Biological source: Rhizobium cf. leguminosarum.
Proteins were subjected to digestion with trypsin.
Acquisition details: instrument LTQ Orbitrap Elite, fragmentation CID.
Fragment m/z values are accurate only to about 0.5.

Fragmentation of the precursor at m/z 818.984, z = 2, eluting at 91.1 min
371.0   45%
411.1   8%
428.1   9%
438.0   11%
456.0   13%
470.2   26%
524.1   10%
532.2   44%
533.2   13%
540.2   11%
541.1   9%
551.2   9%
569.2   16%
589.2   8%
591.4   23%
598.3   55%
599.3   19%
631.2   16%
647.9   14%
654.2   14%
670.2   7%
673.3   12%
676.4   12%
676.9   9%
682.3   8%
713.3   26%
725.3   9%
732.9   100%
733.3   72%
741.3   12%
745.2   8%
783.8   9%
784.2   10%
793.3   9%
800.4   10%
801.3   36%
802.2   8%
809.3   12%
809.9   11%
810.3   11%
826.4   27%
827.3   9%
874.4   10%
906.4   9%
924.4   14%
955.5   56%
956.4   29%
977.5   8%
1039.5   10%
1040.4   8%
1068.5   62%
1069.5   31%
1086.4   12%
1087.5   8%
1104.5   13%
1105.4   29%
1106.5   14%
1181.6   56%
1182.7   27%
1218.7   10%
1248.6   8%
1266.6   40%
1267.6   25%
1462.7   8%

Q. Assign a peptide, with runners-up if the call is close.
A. GDLGILLELDKVPVR (confidence 0.99)

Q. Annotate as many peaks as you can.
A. y3 371.0; b5 456.0; y4 470.2; b6-H2O 551.2; b6 569.2; y10²⁺ 591.4; y5 598.3; y5 isotope 599.3; y11²⁺ 647.9; y12²⁺ 676.4; b7 682.3; y6 713.3; y13²⁺ 732.9; b8-H2O 793.3; precursor-H2O²⁺ 809.9; y7 826.4; y7 isotope 827.3; b9-H2O 906.4; b9 924.4; y8 955.5; y8 isotope 956.4; b10 1039.5; b10 isotope 1040.4; y9 1068.5; y9 isotope 1069.5; y10 1181.6; y10 isotope 1182.7; b12-H2O 1248.6; b12 1266.6; b12 isotope 1267.6; b14 1462.7

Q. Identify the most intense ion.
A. m/z 732.9 is assigned as y13²⁺, that is, the last 13 residues (LGILLELDKVPVR), charge 2+.

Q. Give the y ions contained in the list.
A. y3, y4, y5, y6, y7, y8, y9, y10, y11, y12 and y13.

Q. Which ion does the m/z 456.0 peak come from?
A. mz=456.0; ion=b5; description=the first 5 residues (GDLGI), charge 1+

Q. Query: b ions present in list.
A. b5, b6, b7, b9, b10, b12 and b14.